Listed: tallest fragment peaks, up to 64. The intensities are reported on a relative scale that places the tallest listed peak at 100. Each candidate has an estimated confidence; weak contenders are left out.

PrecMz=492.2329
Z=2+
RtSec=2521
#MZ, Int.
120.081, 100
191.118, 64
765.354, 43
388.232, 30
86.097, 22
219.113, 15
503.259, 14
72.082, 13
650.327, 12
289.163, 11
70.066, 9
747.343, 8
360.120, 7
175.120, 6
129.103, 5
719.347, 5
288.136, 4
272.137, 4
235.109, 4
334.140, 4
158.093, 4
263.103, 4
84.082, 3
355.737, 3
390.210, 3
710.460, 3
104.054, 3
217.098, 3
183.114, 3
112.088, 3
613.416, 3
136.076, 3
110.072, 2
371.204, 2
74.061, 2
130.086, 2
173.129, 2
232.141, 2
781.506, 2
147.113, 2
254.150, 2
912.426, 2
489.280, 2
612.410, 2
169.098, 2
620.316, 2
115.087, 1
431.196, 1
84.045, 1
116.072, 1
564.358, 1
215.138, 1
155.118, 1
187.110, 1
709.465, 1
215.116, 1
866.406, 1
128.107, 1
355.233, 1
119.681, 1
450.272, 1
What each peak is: 175.12 (y1) | 232.14 (y2) | 289.16 (y3) | 388.23 (y4) | 503.26 (y5) | 650.33 (y6) | 765.35 (y7) | 912.43 (y8) | 219.11 (b2) | 334.14 (b3) | 158.09 (y1-NH3) | 215.12 (y2-NH3) | 272.14 (y3-NH3) | 371.20 (y4-NH3) | 747.34 (y7-H2O) | 191.12 (a2) | 235.11 (int FS[Formyl]-CO) | 263.10 (int FS[Formyl]) | 72.08 (V immonium) | 112.09 (R-NH3 immonium) | 120.08 (F immonium)
Peptide candidates: {"AFS[Formyl]FDVGGR": 0.90}
PTMs: formylation on S3 | Error: +0.4 ppm | Matched intensity: 75% | Backbone bonds with an ion: 8 of 8 | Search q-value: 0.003 | Protein match: Hygromycin resistance protein (Q20BM3) | Protein positions: 36-44 | Protein's organism: Gibberella zeae | Observed mass: 982.451 Da

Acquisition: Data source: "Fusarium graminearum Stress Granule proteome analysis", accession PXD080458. Sampled organism(s): Fusarium graminearum. Recorded for this sample: extract: stress granule-enriched fraction. The peptides come from proteins digested with trypsin. Instrument | Q Exactive.